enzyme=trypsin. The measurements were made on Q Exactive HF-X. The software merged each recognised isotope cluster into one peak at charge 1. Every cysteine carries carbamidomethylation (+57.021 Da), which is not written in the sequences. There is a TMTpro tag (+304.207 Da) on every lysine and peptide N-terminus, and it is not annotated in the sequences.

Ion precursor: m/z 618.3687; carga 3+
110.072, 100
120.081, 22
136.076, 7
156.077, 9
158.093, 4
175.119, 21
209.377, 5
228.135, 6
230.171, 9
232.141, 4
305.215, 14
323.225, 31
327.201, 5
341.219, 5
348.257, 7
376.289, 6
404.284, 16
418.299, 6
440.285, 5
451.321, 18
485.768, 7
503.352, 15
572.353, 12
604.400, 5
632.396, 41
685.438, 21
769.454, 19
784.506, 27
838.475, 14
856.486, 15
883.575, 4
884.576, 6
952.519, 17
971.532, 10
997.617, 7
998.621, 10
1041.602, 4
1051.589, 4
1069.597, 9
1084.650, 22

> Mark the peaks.
175.119 = y1 +R, 232.141 = y2 +G, 572.353 = y5 +NLI, 685.438 = y6 +I, 784.506 = y7 +V, 883.575 = y8 +V, 997.617 = y9 +N, 1084.650 = y10 +S, 404.284 = b1 +V, 503.352 = b2 +V, 632.396 = b3 +Q(deam), 769.454 = b4 +H, 856.486 = b5 +S, 485.768 = b6²⁺ +N, 1069.597 = b7 +V, 158.093 = y1-NH3, 838.475 = b5-H2O, 952.519 = b6-H2O, 1051.589 = b7-H2O, 376.289 = a1, 604.400 = a3, 1041.602 = a7, 228.135 = int IN, 327.201 = int VIN, 341.219 = int INL, 440.285 = int VINL, 110.072 = H immonium, 305.215 = whole tag

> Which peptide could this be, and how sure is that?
{"VVQ(deam)HSNVVINLIGR": 0.99}